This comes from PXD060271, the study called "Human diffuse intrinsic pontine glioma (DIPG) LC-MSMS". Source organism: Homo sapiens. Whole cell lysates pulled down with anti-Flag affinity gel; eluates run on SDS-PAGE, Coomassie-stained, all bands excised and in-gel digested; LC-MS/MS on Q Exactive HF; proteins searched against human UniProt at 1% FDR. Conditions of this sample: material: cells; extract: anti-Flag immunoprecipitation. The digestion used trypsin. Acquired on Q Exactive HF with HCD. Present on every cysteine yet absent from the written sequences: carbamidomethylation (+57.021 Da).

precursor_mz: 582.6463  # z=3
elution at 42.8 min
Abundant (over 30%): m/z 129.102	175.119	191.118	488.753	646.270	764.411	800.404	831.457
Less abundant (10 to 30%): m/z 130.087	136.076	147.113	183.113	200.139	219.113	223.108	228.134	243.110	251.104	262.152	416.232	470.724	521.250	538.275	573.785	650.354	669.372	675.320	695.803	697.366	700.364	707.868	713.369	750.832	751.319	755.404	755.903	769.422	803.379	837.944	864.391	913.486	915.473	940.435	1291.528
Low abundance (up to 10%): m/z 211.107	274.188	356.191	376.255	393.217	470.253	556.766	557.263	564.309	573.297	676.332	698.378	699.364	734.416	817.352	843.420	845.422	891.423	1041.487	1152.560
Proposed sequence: AFLDRPSQPTQETKK
P(correct): 99%
Alternatives: none
Precursor error: +3.6 ppm
Matched intensity: 42%
From protein: Thioredoxin-interacting protein (TXNIP, Q9H3M7)
Species: Homo sapiens
Neutral mass: 1744.917 Da
Fragment matches: 147.11 (y1+) | 376.26 (y3+) | 831.46 (y7+) | 416.23 (y7++) | 650.35 (y11++) | 707.87 (y12++) | 764.41 (y13++) | 837.94 (y14++) | 219.11 (b2+) | 915.47 (b8+) | 800.40 (b14++) | 129.10 (y1-H2O+) | 130.09 (y1-NH3+) | 755.40 (y13-H2O++) | 755.90 (y13-NH3++) | 191.12 (a2+)